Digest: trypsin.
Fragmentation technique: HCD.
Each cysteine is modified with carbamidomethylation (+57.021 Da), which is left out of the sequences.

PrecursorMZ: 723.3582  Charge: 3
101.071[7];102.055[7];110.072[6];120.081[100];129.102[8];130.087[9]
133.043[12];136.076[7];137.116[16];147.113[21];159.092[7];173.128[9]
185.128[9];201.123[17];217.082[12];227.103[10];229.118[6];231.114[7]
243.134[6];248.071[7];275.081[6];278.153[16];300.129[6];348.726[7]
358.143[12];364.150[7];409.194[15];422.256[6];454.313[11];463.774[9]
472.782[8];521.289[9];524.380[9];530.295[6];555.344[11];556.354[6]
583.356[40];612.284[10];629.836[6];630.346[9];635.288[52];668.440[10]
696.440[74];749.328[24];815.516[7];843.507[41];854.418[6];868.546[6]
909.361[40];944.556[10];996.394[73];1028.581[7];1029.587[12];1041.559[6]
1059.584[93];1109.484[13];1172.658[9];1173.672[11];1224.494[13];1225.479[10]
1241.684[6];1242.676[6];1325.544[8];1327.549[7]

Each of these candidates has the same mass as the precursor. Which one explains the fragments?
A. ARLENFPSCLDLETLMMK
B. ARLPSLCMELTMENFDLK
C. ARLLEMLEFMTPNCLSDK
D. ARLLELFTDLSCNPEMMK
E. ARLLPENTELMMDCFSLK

Candidate D. Tally of matched b and y ions: 3 for A, 1 for B, 3 for C, 21 for D and 2 for E.

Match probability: 99%
Ions assigned: 102.055 immonium E; 120.081 immonium F; 129.102 y1-H2O; 130.087 y1-NH3; 133.043 immonium C(cam); 147.113 y1; 173.128 int LS-CO; 201.123 int LS; 217.082 int TD; 227.103 int PE; 229.118 int DL; 243.134 int LE; 248.071 int SC; 275.081 int CN; 278.153 y2; 348.726 b6++; 358.143 int PEM; 364.150 int FTD; 409.194 y3; 422.256 b7++; 454.313 b4; 463.774 b8-H2O++; 472.782 b8++; 521.289 b9-H2O++; 530.295 b9++; 583.356 b5; 635.288 y5; 696.440 b6; 749.328 y6; 815.516 a7; 843.507 b7; 909.361 y7; 944.556 b8; 996.394 y8; 1059.584 b9; 1109.484 y9; 1172.658 b10; 1224.494 y10; 1241.684 b11-H2O; 1242.676 b11-NH3; 1325.544 y11